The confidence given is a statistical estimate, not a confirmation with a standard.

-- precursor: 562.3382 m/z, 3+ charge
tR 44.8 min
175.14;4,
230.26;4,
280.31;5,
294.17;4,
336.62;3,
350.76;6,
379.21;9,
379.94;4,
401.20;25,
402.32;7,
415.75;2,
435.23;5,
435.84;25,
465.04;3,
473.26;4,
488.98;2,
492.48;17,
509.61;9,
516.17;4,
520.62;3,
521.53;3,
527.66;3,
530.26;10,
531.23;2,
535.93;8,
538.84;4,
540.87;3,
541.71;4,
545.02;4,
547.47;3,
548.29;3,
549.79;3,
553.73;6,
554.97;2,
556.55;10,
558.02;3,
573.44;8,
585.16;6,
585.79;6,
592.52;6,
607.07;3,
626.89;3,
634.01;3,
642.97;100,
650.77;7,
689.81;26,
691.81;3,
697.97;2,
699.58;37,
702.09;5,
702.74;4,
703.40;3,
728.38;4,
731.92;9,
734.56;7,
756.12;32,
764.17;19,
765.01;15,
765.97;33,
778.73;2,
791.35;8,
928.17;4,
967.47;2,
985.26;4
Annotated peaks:
ion	m/z
y1	175.14
y3	401.20
y4	516.17
y10^2	549.79
b3^2	379.21
b5^2	492.48
b8^2	642.97
b9^2	699.58
b10^2	756.12
precursor-H2O^3	556.55
y3+i	402.32
Assignment: [TMT6plex]-K[TMT6plex]LGPEGEDLIR (prob. 0.99)
Modifications: a TMT 6/10/11-plex tag on the N-terminus and a TMT 6/10/11-plex tag on K1; Calculated monoisotopic mass: 1683.9925 Da; Matched intensity: 43%; Bonds covered: 7 of 10; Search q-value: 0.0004; From protein: Neutral amino acid transporter A (Slc1a4, O35874); Protein's organism: Mus musculus; Measured neutral mass: 1683.993 Da

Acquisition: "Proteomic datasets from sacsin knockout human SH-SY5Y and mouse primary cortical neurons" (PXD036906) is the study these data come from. Species of origin: Mus musculus. The proteins were cleaved with trypsin. MS/MS fragmentation: CID. Fragment masses are of low resolution, good to about 0.5 m/z.